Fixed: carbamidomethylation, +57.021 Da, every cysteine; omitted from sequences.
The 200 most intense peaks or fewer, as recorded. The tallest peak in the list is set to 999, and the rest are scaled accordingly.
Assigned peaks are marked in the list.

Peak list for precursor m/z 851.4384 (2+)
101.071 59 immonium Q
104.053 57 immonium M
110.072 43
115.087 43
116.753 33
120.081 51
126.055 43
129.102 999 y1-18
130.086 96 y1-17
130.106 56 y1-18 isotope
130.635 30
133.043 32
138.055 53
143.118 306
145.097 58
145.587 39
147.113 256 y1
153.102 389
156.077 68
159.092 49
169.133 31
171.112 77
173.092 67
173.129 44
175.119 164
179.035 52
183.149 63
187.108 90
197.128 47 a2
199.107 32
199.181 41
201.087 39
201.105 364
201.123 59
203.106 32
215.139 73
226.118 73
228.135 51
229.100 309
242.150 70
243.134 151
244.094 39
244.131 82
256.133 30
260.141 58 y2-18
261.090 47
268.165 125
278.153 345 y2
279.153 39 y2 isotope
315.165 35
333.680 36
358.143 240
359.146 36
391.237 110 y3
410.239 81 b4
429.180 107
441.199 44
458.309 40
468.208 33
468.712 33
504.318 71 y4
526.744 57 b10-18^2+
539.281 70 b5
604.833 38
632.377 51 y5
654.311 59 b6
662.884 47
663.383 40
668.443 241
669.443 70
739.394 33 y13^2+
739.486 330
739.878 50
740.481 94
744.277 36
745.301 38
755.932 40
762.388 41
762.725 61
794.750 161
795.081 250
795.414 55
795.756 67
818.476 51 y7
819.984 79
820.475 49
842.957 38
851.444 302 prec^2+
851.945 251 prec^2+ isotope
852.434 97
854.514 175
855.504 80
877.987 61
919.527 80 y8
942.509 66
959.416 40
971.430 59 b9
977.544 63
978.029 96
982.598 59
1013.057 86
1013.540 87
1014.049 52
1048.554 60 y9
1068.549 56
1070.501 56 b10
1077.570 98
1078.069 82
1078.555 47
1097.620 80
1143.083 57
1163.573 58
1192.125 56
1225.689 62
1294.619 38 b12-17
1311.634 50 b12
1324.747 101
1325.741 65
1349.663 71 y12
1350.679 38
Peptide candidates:
1. (pyro)-QLKGEDETSVQLIMK 0.99
Calculated mass: 1700.8655 Da
Intensity explained: 32%
Bonds covered: 13 of 14
Protein: Leucine-rich repeat-containing protein DDB_G0290503 isoform X1 (LOC106569441, A0ABM3CUI0)
Residues: 380-394
Species: Salmo salar
Precursor neutral mass: 1700.862 Da
Order taken from the database: Q1-L2
Probably co-isolated: GLPMEAAEDKSVVQDKDAPLAVLR (3+, m/z 851.45): b2 = 171.112; y1 = 175.119; b3 = 268.165; y4 = 458.309; y6 = 668.443; y7 = 739.486; y9 = 982.598; y11 = 1225.689; y12 = 1324.747

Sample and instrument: The sample material stems from Salmo salar. Recorded for this sample: material: blood serum. Protease used: trypsin. Acquisition: HCD on Q Exactive.